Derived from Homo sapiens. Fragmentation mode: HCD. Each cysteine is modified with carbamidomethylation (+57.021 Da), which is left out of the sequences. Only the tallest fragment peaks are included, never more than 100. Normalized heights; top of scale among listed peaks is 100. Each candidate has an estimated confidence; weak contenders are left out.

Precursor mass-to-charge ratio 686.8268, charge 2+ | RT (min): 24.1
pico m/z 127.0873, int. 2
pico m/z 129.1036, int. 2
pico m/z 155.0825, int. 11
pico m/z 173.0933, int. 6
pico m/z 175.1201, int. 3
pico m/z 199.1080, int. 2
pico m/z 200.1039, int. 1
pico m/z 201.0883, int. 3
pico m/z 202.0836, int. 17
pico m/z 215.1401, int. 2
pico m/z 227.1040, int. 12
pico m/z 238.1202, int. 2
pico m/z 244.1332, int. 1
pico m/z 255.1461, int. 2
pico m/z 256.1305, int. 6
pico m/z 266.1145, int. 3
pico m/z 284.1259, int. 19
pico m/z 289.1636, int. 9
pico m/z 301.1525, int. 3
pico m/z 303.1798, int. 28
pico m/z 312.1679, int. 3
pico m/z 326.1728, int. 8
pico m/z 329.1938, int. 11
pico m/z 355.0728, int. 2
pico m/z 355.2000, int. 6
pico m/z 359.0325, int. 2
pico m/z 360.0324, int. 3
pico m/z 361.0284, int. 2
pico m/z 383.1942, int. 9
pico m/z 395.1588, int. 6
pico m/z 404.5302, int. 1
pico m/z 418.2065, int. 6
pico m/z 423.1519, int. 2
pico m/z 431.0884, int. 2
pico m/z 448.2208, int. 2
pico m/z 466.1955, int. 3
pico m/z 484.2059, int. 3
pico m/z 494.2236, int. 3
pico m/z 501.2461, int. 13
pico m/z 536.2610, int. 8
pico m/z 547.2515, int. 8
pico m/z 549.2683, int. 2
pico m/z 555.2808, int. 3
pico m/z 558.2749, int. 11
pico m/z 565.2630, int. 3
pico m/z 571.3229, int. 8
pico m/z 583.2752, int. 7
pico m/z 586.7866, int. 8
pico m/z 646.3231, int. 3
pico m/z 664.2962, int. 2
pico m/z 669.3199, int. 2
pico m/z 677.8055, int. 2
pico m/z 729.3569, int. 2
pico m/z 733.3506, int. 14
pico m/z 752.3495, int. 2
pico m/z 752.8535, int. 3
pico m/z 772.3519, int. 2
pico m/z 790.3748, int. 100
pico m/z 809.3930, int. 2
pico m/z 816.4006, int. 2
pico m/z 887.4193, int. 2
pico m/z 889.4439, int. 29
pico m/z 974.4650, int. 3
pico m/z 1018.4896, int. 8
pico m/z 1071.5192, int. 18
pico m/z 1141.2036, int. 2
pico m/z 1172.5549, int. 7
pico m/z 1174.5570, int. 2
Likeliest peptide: AEGPEVGSVEDQR, probability 99%
Monoisotopic mass: 1371.6266 Da
Matched intensity: 66%
Protein: Perilipin-5 (PLIN5, Q00G26)
Residues the ladder does not order: A1-E2
Interpreted peaks: 175.1201 y1; 303.1798 y2; 418.2065 y3; 547.2515 y4; 646.3231 y5; 733.3506 y6; 790.3748 y7; 889.4439 y8; 1018.4896 y9; 558.2749 y10^2+; 1172.5549 y11; 586.7866 y11^2+; 201.0883 b2; 484.2059 b5; 583.2752 b6; 549.2683 y10-H2O^2+; 466.1955 b5-H2O; 565.2630 b6-H2O; 173.0933 a2; 555.2808 a6; 127.0873 int(GP-CO); 155.0825 int(GP); 199.1080 int(PE-CO); 227.1040 int(PE); 244.1332 int(VGS); 266.1145 int(EGP-H2O); 284.1259 int(EGP); 326.1728 int(PEV); 383.1942 int(GPEV)